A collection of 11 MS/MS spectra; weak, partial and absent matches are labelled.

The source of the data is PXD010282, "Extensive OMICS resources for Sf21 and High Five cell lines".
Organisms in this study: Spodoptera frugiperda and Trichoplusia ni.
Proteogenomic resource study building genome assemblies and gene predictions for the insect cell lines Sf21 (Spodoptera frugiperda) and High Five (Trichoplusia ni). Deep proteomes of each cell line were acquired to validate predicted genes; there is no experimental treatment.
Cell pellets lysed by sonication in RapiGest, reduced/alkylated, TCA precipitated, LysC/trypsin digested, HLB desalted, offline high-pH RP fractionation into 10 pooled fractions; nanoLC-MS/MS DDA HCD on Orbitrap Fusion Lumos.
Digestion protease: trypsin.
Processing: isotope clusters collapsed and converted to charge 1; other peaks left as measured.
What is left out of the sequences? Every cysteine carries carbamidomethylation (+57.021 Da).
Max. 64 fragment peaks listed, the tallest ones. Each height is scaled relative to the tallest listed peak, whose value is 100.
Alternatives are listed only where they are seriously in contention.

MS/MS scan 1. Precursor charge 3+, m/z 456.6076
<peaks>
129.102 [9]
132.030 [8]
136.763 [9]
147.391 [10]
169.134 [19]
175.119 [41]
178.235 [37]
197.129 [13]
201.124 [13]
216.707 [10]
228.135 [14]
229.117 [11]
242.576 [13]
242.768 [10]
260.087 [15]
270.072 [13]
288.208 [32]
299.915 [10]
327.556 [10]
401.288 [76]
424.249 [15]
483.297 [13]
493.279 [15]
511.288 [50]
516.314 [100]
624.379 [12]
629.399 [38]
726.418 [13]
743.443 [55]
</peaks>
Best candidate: LPVNSLNLDLLR with an M+1 precursor (near certain, 99%)
Order taken from the database: L1-N4
Annotated peaks: [(175.12, "y(1)"), (288.21, "y(2)"), (401.29, "y(3)"), (516.31, "y(4)"), (629.40, "y(5)"), (743.44, "y(6)"), (424.25, "b(4)"), (511.29, "b(5)"), (624.38, "b(6)"), (726.42, "y(6)-NH3"), (493.28, "b(5)-H2O"), (483.30, "a(5)"), (169.13, "internal-PV-CO"), (197.13, "internal-PV"), (201.12, "internal-SL"), (228.14, "internal-LN"), (229.12, "internal-LD")]

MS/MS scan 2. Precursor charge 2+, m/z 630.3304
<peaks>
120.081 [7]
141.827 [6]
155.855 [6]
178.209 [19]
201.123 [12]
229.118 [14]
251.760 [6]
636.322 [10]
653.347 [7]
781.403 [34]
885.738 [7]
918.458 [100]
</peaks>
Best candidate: DLIHQW(diox)IFR (very likely, 85%)
Error: +0.3 ppm; Order taken from the database: D1-L2, W6-R9
Annotated peaks: [(653.35, "y(4)"), (781.40, "y(5)"), (918.46, "y(6)"), (229.12, "b(2)"), (636.32, "y(4)-NH3"), (201.12, "a(2)"), (120.08, "immonium F")]

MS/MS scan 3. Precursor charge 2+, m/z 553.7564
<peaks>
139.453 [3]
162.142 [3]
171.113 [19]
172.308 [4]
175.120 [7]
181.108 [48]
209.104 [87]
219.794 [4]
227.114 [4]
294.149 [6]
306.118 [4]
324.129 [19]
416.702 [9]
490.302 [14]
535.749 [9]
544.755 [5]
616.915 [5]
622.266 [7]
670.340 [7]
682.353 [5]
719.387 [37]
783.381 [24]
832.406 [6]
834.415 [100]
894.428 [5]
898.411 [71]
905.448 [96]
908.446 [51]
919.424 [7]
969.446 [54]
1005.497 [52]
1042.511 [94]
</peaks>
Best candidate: HAN(deam)NFIM(ox)SR (near certain, 99%)
Error: +0.7 ppm; Order taken from the database: N4-S8
Annotated peaks: [(175.12, "y(1)"), (783.38, "y(6)"), (898.41, "y(7)"), (969.45, "y(8)"), (209.10, "b(2)"), (324.13, "b(3)"), (719.39, "y(6)-CH4SO"), (834.42, "y(7)-CH4SO"), (905.45, "y(8)-CH4SO"), (306.12, "b(3)-H2O"), (181.11, "a(2)"), (544.76, "p-H2O^2")]

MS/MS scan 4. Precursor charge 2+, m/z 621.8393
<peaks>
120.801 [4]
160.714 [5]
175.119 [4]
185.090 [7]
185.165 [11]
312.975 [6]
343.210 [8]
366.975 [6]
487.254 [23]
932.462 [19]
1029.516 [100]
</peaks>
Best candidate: LVPSQNLM(ox)APR with an M+1 precursor (very likely, 85%)
Order taken from the database: L1-V2, S4-M8, A9-P10
Annotated peaks: [(175.12, "y(1)"), (343.21, "y(3)"), (932.46, "y(8)"), (1029.52, "y(9)"), (185.17, "a(2)"), (185.09, "internal-PS")]

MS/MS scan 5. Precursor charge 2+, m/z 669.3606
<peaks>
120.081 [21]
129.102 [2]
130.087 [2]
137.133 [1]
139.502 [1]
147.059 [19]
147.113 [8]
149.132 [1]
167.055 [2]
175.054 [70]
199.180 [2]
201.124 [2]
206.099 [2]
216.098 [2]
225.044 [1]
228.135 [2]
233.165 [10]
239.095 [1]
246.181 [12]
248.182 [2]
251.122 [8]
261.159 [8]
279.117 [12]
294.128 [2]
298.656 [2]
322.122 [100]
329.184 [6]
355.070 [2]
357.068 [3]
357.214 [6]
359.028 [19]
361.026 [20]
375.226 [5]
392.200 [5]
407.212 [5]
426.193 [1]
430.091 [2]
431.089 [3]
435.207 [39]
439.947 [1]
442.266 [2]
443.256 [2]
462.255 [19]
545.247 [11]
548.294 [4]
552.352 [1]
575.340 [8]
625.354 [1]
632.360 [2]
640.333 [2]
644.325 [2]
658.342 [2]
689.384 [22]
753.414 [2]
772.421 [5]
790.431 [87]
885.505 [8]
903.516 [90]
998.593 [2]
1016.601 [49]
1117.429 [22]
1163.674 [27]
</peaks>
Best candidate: (carb)-MFLLTNLSEVK (very likely, 90%)
Error: +0.4 ppm; Order taken from the database: none
Annotated peaks: [(147.11, "y(1)"), (246.18, "y(2)"), (375.23, "y(3)"), (462.26, "y(4)"), (575.34, "y(5)"), (689.38, "y(6)"), (790.43, "y(7)"), (903.52, "y(8)"), (1016.60, "y(9)"), (1163.67, "y(10)"), (175.05, "b(1)"), (322.12, "b(2)"), (435.21, "b(3)"), (548.29, "b(4)"), (129.10, "y(1)-H2O"), (130.09, "y(1)-NH3"), (357.21, "y(3)-H2O"), (772.42, "y(7)-H2O"), (885.51, "y(8)-H2O"), (443.26, "y(8)-H2O^2"), (998.59, "y(9)-H2O"), (147.06, "a(1)"), (294.13, "a(2)"), (407.21, "a(3)"), (201.12, "internal-LS"), (216.10, "internal-TN"), (228.14, "internal-NL"), (233.17, "internal-FL-CO"), (261.16, "internal-FL"), (329.18, "internal-LTN"), (442.27, "internal-LLTN"), (120.08, "immonium F")]

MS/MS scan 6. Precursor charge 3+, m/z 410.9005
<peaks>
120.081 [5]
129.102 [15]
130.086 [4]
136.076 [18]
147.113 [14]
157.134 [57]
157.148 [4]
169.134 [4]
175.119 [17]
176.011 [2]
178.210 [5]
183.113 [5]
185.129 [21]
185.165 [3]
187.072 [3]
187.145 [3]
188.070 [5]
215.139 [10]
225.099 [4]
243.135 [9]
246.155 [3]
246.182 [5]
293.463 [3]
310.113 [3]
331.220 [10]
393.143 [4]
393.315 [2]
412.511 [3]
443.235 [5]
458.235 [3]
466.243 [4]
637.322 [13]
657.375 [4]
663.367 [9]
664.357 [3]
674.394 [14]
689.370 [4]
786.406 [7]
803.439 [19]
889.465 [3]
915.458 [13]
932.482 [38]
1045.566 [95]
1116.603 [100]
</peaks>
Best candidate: LALEETLERR with an M+1 precursor (near certain, 99%)
Order taken from the database: T6-E8
Annotated peaks: [(175.12, "y(1)"), (331.22, "y(2)"), (674.39, "y(5)"), (803.44, "y(6)"), (932.48, "y(7)"), (1045.57, "y(8)"), (1116.60, "y(9)"), (185.13, "b(2)"), (443.24, "y(3)-NH3"), (657.38, "y(5)-NH3"), (786.41, "y(6)-NH3"), (915.46, "y(7)-NH3"), (458.24, "y(7)-NH3^2"), (157.13, "a(2)"), (187.15, "internal-TL-CO"), (215.14, "internal-TL"), (243.14, "internal-LE")]

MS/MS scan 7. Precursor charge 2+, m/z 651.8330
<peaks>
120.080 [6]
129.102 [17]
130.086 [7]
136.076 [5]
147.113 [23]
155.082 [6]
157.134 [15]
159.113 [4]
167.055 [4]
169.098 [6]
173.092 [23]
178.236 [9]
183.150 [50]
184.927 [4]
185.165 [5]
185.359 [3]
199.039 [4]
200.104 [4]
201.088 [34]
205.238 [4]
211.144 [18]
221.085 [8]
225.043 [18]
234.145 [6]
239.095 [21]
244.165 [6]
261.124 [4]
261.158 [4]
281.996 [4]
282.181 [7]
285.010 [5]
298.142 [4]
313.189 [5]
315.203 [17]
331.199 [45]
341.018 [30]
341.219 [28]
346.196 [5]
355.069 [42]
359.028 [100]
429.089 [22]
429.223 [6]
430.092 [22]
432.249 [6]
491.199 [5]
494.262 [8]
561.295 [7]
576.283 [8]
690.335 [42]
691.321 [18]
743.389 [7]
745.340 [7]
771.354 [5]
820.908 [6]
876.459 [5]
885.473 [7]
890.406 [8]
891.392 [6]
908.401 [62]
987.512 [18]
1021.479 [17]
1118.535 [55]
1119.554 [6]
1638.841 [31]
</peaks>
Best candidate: LAPIW(diox)EELGDK (very likely, 90%)
Error: +0.9 ppm; Order taken from the database: L1-A2, L8-D10
Annotated peaks: [(147.11, "y(1)"), (432.25, "y(4)"), (561.30, "y(5)"), (690.34, "y(6)"), (908.40, "y(7)"), (1021.48, "y(8)"), (1118.54, "y(9)"), (282.18, "b(3)"), (129.10, "y(1)-H2O"), (130.09, "y(1)-NH3"), (890.41, "y(7)-H2O"), (157.13, "a(2)")]

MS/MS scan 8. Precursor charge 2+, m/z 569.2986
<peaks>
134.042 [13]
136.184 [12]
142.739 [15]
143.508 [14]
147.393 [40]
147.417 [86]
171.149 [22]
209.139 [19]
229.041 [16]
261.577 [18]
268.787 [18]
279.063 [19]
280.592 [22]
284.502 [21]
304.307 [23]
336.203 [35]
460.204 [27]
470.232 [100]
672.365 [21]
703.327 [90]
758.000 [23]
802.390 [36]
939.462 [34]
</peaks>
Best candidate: VVHVTAAT(-h2o)DDK (long shot, 15%); or VVHVTAATD(-h2o)DK (long shot, 10%); or VVHVTAATDD(-h2o)K (long shot, 10%)
Annotated peaks, assuming the first: [(460.20, "y(4)"), (703.33, "y(7)"), (802.39, "y(8)"), (939.46, "y(9)"), (470.23, "y(9)^2"), (336.20, "b(3)"), (171.15, "a(2)")]

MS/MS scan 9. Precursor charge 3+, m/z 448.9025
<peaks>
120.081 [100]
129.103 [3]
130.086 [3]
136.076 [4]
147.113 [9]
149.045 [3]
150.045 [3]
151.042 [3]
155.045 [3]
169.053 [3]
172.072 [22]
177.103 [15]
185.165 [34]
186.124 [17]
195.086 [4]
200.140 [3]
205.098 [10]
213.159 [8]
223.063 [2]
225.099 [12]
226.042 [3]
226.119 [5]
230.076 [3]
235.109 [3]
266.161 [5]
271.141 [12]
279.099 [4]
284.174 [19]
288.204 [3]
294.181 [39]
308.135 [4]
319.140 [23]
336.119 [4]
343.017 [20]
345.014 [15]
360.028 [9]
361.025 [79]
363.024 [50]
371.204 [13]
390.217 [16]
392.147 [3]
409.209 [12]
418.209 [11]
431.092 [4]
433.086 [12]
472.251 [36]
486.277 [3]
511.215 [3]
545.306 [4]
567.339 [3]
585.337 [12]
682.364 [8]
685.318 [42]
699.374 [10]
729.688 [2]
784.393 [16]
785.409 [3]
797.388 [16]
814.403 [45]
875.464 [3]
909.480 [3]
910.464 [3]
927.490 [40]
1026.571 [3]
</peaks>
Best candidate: FGNVLN(deam)NLTSHK (very likely, 95%)
Error: +1.7 ppm; Order taken from the database: F1-G2
Annotated peaks: [(147.11, "y(1)"), (284.17, "y(2)"), (371.20, "y(3)"), (472.25, "y(4)"), (585.34, "y(5)"), (699.37, "y(6)"), (814.40, "y(7)"), (927.49, "y(8)"), (1026.57, "y(9)"), (205.10, "b(2)"), (319.14, "b(3)"), (418.21, "b(4)"), (129.10, "y(1)-H2O"), (130.09, "y(1)-NH3"), (266.16, "y(2)-H2O"), (797.39, "y(7)-NH3"), (909.48, "y(8)-H2O"), (910.46, "y(8)-NH3"), (177.10, "a(2)"), (390.22, "a(4)"), (172.07, "internal-GN"), (185.17, "internal-VL-CO"), (213.16, "internal-VL"), (225.10, "internal-SH"), (230.08, "internal-N(deam)N"), (271.14, "internal-GNV"), (120.08, "immonium F")]

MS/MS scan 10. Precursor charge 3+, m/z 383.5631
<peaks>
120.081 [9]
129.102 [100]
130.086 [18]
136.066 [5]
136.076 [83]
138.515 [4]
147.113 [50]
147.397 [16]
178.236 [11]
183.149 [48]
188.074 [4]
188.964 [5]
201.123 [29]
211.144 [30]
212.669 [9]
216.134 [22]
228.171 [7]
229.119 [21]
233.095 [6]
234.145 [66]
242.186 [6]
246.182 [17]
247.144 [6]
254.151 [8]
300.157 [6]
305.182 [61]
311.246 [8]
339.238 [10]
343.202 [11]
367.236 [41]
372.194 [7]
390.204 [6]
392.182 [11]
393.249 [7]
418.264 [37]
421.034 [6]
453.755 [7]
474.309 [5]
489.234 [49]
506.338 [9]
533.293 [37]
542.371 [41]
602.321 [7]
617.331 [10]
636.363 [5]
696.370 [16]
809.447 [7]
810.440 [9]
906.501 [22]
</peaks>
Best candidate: IKPLYDLASK with an M+1 precursor (near certain, 99%)
Order taken from the database: I1-K2
Annotated peaks: [(147.11, "y(1)"), (234.15, "y(2)"), (305.18, "y(3)"), (418.26, "y(4)"), (533.29, "y(5)"), (696.37, "y(6)"), (809.45, "y(7)"), (906.50, "y(8)"), (453.76, "y(8)^2"), (242.19, "b(2)"), (339.24, "b(3)"), (129.10, "y(1)-H2O"), (130.09, "y(1)-NH3"), (216.13, "y(2)-H2O"), (201.12, "y(4)-NH3^2"), (311.25, "a(3)"), (183.15, "internal-PL-CO"), (211.14, "internal-PL"), (229.12, "internal-DL"), (300.16, "internal-DLA"), (392.18, "internal-LYD"), (489.23, "internal-PLYD"), (602.32, "internal-PLYDL"), (136.08, "immonium Y")]

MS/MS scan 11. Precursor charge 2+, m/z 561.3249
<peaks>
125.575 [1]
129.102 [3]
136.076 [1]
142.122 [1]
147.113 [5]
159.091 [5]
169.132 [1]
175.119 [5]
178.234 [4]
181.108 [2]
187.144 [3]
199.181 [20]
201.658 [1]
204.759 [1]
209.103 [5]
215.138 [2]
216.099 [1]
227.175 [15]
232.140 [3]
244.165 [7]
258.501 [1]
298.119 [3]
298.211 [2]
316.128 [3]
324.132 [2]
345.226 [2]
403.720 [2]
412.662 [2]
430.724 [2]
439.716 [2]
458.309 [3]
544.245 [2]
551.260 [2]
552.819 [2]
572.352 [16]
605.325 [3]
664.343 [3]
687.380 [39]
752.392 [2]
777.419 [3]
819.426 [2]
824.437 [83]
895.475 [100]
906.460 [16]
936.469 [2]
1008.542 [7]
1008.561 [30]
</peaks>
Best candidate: ILAHN(deam)NLIGR (near certain, 98%)
Error: -0.0 ppm; Order taken from the database: none
Annotated peaks: [(175.12, "y(1)"), (232.14, "y(2)"), (345.23, "y(3)"), (458.31, "y(4)"), (572.35, "y(5)"), (687.38, "y(6)"), (824.44, "y(7)"), (895.48, "y(8)"), (1008.56, "y(9)"), (227.18, "b(2)"), (298.21, "b(3)"), (664.34, "b(6)"), (777.42, "b(7)"), (199.18, "a(2)"), (181.11, "internal-AH-CO"), (209.10, "internal-AH"), (324.13, "internal-AHN(deam)")]